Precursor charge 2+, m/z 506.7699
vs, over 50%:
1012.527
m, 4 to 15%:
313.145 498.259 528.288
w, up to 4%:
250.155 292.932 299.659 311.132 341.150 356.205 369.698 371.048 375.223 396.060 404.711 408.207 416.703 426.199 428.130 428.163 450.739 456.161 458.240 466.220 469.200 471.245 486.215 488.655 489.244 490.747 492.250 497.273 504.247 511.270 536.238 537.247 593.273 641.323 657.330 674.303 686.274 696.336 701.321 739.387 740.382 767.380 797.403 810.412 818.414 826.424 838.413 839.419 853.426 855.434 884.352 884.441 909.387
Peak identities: y6 at 528.288 | y7 at 657.330 | y10^2 at 471.245 | b4 at 356.205 | b8 at 696.336 | b9 at 767.380 | b10 at 838.413 | y6-NH3 at 511.270 | y9-NH3 at 853.426 | a9 at 739.387 | precursor-NH3^2 at 498.259 | precursor at 1012.527
Leading candidate: AAGREPGGAAR
Chance of being right: 0.99
Modified residues: none
Precursor error: +4.2 ppm
Share of listed intensity explained: 67%
Bond coverage: 6 of 10
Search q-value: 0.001

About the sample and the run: Organism(s): Caulobacter vibrioides NA1000. Sample conditions: strain: NA1000; material: whole cells. The digesting enzyme was trypsin. The instrument used was timsTOF Pro.